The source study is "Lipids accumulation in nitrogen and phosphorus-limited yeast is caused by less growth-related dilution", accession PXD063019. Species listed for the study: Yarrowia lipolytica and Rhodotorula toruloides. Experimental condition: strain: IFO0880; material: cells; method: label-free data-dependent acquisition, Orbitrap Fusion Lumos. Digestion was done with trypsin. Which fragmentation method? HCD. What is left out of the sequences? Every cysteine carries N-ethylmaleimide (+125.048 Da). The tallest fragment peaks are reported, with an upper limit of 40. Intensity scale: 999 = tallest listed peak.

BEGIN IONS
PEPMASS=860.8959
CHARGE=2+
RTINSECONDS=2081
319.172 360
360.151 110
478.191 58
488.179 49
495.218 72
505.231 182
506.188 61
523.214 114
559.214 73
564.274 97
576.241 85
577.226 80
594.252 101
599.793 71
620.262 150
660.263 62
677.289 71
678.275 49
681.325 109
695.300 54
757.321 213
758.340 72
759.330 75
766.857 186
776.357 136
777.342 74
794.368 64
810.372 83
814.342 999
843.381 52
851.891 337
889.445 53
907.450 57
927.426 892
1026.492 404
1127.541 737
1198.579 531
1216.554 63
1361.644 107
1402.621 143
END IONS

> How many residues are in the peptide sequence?
Length: 17 residues.

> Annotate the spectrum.
- y3, 319.172
- y5, 505.231
- y6, 620.262
- y7, 757.321
- y8, 814.342
- y9, 927.426
- y10, 1026.492
- y11, 1127.541
- y11 2+, 564.274
- y12, 1198.579
- y12 2+, 599.793
- y13, 1361.644
- y13 2+, 681.325
- y15 2+, 766.857
- y16 2+, 810.372
- b4, 360.151
- b5, 523.214
- b6, 594.252
- b7, 695.300
- b8, 794.368
- b9, 907.450
- b12, 1216.554
- b14, 1402.621
- y15-NH3 2+, 758.340
- b5-NH3, 506.188
- b6-H2O, 576.241
- b6-NH3, 577.226
- b7-H2O, 677.289
- b7-NH3, 678.275
- b8-H2O, 776.357
- b8-NH3, 777.342
- b9-H2O, 889.445
- a5, 495.218
- prec-H2O 2+, 851.891

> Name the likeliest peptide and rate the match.
TSGNYATVIGHDADSGR (99%)

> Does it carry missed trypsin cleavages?
None were missed.

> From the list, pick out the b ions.
b4, b5, b6, b7, b8, b9, b12 and b14.